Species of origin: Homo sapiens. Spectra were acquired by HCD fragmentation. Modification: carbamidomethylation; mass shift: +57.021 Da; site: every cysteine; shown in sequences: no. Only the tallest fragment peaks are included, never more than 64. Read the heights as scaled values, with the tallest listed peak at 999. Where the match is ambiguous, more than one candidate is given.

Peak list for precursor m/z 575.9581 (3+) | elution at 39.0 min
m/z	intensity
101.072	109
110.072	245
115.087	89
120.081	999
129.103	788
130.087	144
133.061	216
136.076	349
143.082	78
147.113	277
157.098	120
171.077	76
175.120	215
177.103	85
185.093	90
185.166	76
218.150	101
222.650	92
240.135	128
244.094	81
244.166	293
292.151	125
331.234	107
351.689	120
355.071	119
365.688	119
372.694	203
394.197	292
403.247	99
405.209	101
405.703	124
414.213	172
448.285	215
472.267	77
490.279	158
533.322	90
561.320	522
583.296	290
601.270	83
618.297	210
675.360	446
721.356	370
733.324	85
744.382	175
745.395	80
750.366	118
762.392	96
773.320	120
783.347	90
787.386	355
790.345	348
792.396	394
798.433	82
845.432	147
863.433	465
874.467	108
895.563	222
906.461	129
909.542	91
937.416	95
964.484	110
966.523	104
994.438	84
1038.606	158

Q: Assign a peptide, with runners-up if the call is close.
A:
  RVFSANSTAACTELAK	very strong

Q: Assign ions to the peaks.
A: F immonium = 120.08; y1-H2O = 129.10; y1-NH3 = 130.09; y1 = 147.11; y2 = 218.15; y3 = 331.23; b7-H2O^2 = 372.69; b3 = 403.25; b4-H2O = 472.27; b4 = 490.28; a5 = 533.32; b5 = 561.32; b6 = 675.36; y6 = 721.36; b7-H2O = 744.38; b7 = 762.39; y7 = 792.40; b8-H2O = 845.43; b8 = 863.43; y9 = 964.48